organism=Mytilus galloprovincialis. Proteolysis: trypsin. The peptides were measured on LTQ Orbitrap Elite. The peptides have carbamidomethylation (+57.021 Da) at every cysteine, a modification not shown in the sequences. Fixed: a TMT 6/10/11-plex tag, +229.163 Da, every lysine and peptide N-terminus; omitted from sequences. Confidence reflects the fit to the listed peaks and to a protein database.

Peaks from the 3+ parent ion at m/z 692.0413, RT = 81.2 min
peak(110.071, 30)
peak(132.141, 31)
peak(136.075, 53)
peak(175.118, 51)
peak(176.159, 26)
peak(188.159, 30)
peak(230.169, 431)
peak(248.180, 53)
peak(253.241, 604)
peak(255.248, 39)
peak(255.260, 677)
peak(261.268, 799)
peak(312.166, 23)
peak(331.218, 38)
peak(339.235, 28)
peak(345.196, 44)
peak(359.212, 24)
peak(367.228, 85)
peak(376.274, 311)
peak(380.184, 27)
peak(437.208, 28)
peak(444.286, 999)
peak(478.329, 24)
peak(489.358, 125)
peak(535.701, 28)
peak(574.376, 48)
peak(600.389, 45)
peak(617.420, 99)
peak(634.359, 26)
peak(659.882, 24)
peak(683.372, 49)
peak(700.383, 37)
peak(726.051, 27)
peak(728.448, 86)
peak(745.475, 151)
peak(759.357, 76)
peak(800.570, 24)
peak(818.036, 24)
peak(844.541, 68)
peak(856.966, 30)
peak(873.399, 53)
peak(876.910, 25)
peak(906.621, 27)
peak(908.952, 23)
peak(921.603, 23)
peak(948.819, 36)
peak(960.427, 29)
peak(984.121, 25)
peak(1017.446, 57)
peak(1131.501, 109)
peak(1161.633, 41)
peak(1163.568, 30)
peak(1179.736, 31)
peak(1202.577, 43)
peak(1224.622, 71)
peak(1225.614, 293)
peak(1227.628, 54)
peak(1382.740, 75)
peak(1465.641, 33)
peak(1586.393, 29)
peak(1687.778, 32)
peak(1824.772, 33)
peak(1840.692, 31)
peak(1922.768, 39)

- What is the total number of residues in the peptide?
  Peptide length = 14 residues.

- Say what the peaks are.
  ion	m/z
immonium H	110.071
immonium Y	136.075
whole tag	230.169
a_1	339.235
b_1	367.228
y_1	376.274
b_4 2+	380.184
b_5 2+	437.208
y_2	489.358
y_3-NH3	600.389
y_3	617.420
y_4-NH3	728.448
y_4	745.475
b_4	759.357
y_5	844.541
b_5	873.399
b_6	960.427
b_7	1017.446
b_8	1131.501

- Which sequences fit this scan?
  1. HYNDNSGNVVQQIK, 0.99